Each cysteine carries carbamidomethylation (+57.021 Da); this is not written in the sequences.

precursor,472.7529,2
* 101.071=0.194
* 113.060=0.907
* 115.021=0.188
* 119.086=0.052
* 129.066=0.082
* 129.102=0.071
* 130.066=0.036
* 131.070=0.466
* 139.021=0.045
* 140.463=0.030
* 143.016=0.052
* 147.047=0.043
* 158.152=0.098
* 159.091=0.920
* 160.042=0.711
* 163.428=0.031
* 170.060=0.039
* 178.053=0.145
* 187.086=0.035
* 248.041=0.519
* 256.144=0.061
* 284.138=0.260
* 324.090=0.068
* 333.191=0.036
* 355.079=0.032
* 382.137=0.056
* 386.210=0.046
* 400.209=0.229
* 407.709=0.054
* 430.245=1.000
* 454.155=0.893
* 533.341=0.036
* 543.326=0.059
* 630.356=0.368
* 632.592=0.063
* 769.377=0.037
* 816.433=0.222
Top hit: GAWSIPWK
P(correct): 0.99
Lower-ranked matches: none in contention
Modifications: none | Calculated mass: 943.4916 Da | Precursor error: -0.4 ppm | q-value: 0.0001 | Neutral mass: 943.491 Da
Annotation: 101.071 -> a2; 129.066 -> b2; 129.102 -> y1-18; 159.091 -> immonium W; 333.191 -> y2; 400.209 -> y6-17^2; 430.245 -> y3; 543.326 -> y4; 630.356 -> y5; 816.433 -> y6

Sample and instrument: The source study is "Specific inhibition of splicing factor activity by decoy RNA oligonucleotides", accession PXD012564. The sample material stems from Homo sapiens. The sample: strain: HEK293; material: nuclear extract; extract: biotinylated RNA oligonucleotide pull-down. The enzyme used for digestion was trypsin. Data were collected on Q Exactive. Processing: isotope clusters collapsed and converted to charge 1; other peaks left as measured.